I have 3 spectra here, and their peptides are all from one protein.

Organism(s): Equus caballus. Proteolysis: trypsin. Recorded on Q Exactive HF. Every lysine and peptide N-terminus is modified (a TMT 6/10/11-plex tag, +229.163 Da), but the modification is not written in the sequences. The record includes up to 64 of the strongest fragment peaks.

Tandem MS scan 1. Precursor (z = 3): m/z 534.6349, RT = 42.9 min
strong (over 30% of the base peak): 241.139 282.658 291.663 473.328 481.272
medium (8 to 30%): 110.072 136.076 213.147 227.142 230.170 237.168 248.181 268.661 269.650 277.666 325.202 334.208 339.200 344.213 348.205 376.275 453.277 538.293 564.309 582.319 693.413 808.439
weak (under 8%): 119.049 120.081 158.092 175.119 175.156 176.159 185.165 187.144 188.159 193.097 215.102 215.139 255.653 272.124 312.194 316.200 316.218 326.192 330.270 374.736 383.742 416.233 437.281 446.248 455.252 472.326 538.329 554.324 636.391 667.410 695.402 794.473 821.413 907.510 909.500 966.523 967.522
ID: GGHTLVDGYPK - very high
Ion assignments: 110.072 is immonium H, 136.076 is immonium Y, 187.144 is int. TL-CO, 215.102 is int. VD, 215.139 is int. TL, 230.170 is tag ion, 237.168 is y2(2+), 241.139 is b3(2+), 272.124 is int. VDG, 282.658 is b4-H2O(2+), 291.663 is b4(2+), 316.218 is a2, 339.200 is b5-H2O(2+), 344.213 is b2, 348.205 is b5(2+), 376.275 is y1, 446.248 is b7-H2O(2+), 453.277 is a3, 455.252 is b7(2+), 473.328 is y2, 481.272 is b3, 554.324 is a4, 564.309 is b4-H2O, 582.319 is b4, 636.391 is y3, 667.410 is a5, 693.413 is y4, 695.402 is b5, 794.473 is b6, 808.439 is y5, 907.510 is y6, 909.500 is b7, 966.523 is b8, 967.522 is b8 iso1

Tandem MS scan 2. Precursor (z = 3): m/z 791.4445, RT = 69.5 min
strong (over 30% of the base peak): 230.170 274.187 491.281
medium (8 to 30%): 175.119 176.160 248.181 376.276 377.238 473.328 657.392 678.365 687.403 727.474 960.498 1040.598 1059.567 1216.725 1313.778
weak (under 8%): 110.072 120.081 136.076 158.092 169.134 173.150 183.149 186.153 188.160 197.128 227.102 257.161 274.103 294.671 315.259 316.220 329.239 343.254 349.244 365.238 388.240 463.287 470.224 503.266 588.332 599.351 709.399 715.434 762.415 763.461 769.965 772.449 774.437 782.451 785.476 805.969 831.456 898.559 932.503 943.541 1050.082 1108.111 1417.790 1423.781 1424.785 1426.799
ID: FNPVSGEVPPKYPLDVR - very high
Ion assignments: 120.081 is immonium F, 136.076 is immonium Y, 158.092 is y1-NH3, 169.134 is int. PV-CO, 175.119 is y1, 197.128 is int. PV, 230.170 is tag ion, 257.161 is y2-NH3, 274.103 is int. SGE, 274.187 is y2, 349.244 is a1, 377.238 is b1, 463.287 is a2, 470.224 is int. PVSGE, 491.281 is b2, 588.332 is b3, 599.351 is y5, 657.392 is y9(2+), 687.403 is b4, 715.434 is int. PPKY, 762.415 is y6, 774.437 is b5, 805.969 is b11(2+), 831.456 is b6, 932.503 is a7, 943.541 is int. PKYPLD, 960.498 is b7, 1050.082 is b15(2+), 1059.567 is b8, 1216.725 is y8, 1313.778 is y9

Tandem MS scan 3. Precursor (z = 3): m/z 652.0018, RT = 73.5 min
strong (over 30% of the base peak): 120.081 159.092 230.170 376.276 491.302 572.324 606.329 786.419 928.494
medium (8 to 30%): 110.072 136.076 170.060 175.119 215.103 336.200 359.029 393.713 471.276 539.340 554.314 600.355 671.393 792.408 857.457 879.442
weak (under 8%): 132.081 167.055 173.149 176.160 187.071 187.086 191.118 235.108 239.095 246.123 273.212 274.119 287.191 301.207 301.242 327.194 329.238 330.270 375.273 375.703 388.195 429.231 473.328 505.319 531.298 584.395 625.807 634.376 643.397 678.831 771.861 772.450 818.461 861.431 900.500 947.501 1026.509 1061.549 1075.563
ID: GPSTVDAAFSWDDK - very high
Ion assignments: 120.081 is immonium F, 159.092 is immonium W, 187.071 is int. DA, 215.103 is int. VD, 230.170 is tag ion, 235.108 is int. FS, 246.123 is int. SW-CO, 274.119 is int. SW, 287.191 is b1, 376.276 is y1, 388.195 is y4-NH3(2+), 471.276 is b3, 491.302 is y2, 554.314 is b4-H2O, 572.324 is b4, 606.329 is y3, 643.397 is a5, 671.393 is b5, 786.419 is b6, 792.408 is y4, 857.457 is b7, 861.431 is y5-H2O, 879.442 is y5, 900.500 is a8, 928.494 is b8, 1026.509 is y6, 1075.563 is b9

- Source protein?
  Hemopexin (HPX, F6X1I8).

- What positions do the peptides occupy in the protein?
  FNPVSGEVPPKYPLDVR (211-227), GPSTVDAAFSWDDK (304-317), GGHTLVDGYPK (333-343).

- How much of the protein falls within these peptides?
  They cover 42 of 462 residues (9%).